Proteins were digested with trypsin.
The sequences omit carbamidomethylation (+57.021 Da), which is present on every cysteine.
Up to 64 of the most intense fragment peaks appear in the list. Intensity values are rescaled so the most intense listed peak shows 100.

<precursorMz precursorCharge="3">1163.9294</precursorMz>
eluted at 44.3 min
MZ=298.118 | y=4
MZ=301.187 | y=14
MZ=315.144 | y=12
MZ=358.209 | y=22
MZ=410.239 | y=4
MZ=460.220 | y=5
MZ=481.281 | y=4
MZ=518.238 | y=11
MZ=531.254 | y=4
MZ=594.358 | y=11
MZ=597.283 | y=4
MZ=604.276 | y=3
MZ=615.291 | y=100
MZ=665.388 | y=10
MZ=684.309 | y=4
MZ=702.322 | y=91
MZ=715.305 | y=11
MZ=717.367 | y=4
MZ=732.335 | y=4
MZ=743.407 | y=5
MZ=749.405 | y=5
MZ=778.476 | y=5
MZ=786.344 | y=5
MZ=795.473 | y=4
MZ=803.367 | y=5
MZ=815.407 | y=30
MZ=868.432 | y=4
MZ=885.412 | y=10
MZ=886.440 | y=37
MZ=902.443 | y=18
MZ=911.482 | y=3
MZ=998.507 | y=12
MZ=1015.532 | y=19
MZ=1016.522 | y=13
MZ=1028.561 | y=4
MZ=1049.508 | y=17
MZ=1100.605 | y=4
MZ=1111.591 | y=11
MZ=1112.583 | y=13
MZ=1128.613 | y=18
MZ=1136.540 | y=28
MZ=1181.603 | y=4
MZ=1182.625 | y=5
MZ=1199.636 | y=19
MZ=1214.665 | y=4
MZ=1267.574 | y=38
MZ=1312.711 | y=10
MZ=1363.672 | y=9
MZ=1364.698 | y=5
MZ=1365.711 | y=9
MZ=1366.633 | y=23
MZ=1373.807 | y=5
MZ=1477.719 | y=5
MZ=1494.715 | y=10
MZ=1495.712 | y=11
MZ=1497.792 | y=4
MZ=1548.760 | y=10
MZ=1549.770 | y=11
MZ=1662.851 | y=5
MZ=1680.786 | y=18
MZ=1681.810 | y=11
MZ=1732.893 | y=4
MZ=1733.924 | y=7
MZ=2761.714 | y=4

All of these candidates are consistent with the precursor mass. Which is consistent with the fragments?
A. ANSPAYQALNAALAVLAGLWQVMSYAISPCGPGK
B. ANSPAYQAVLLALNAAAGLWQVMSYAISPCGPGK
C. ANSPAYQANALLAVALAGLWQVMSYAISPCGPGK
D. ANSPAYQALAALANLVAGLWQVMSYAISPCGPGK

Final answer: B, ANSPAYQAVLLALNAAAGLWQVMSYAISPCGPGK. Looking at matched b and y ions, we get 16 for A, 23 for B, 16 for C and 16 for D.

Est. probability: 0.99
Annotated peaks: {"301.187": "y3", "358.209": "y4", "518.238": "y5", "615.291": "y6", "702.322": "y7", "815.407": "y8", "886.440": "y9", "1049.508": "y10", "1136.540": "y11", "1267.574": "y12", "1366.633": "y13", "1494.715": "y14", "1680.786": "y15", "1181.603": "y23++", "604.276": "b6", "732.335": "b7", "803.367": "b8", "902.443": "b9", "1015.532": "b10", "1128.613": "b11", "1199.636": "b12", "1312.711": "b13", "1497.792": "b15", "684.309": "y7-H2O", "868.432": "y9-H2O", "715.305": "b7-NH3", "786.344": "b8-NH3", "885.412": "b9-NH3", "998.507": "b10-NH3", "1111.591": "b11-NH3", "1182.625": "b12-NH3", "1100.605": "a11", "315.144": "internal WQ", "460.220": "internal PAYQ", "531.254": "internal PAYQA", "1495.712": "y14 iso1"}